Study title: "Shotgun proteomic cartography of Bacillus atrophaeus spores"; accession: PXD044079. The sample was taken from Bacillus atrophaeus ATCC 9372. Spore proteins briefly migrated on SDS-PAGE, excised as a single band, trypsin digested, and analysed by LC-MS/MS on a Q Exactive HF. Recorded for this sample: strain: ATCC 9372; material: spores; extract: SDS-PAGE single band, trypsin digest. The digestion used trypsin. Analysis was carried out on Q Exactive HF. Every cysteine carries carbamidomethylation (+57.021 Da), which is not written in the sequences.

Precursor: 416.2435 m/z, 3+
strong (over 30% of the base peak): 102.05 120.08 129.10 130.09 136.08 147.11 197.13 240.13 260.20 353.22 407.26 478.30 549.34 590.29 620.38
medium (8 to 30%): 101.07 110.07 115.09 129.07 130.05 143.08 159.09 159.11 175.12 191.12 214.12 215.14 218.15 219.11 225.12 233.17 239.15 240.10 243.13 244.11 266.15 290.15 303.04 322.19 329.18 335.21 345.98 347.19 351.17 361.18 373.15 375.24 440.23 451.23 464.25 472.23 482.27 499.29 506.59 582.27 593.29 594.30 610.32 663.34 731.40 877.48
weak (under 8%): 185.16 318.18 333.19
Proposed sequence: QKIEQAAAFIK
Certainty: firm, 99%
Alternative assignments: n/a
Elemental formula: C57H95N15O16
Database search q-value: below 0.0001
Observed mass: 1245.709 Da
Stretches of unproven order: Q1-I3
Fragment annotation: y1-H2O (129.10), b2-H2O^2 (120.08), y1 (147.11), y5 (549.34), y4 (478.30), y2 (260.20), y1-NH3 (130.09), y3 (407.26), y6 (620.38), E immonium (102.05), b3-NH3 (353.22), b2-NH3 (240.13), internal-IE-CO (215.14), a1 (101.07), internal-AAF (290.15), internal-IE-H2O (225.12), internal-AF (219.11), y8 (877.48), internal-AA-CO (115.09), internal-AAAF (361.18), b5-NH3 (610.32), b2-H2O (239.15), b4 (499.29), internal-AAA (214.12), y7-NH3 (731.40), internal-IE (243.13), internal-AA (143.08), internal-AF-CO (191.12)